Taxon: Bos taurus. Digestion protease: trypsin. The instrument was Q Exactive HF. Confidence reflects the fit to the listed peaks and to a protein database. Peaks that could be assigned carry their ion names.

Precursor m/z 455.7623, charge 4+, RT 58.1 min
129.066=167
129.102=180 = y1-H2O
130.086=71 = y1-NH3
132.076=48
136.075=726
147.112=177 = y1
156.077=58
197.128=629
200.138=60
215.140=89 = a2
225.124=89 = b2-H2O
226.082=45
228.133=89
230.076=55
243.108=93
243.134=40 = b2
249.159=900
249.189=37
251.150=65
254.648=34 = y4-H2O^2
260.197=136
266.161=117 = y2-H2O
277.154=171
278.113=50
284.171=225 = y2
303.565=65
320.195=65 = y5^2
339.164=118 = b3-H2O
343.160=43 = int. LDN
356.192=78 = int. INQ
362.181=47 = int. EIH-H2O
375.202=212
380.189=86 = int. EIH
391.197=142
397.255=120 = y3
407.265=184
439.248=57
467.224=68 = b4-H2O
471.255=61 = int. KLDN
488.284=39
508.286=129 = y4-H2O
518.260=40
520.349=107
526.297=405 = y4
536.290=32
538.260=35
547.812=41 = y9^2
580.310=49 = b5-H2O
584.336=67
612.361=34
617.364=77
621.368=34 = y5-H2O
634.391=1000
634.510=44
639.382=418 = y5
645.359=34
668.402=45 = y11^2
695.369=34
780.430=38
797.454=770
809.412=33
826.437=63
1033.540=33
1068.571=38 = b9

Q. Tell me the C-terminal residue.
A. Residue: lysine (K).

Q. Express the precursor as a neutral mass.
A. It comes to 1819.020 Da, via (m/z − 1.00728) × 4.

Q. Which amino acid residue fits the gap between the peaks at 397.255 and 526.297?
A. A gap of 129.042 fits glutamate (E), residue mass 129.043.

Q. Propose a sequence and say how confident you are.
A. EINQLKLDNIIEIHK, probability 99%
Apparently also in the isolation window: LYNLFLK/2 at m/z 455.77, with y2 260.197, b2 277.154, b3 391.197, y3 407.265, y4 520.349, y5 634.391, y6 797.454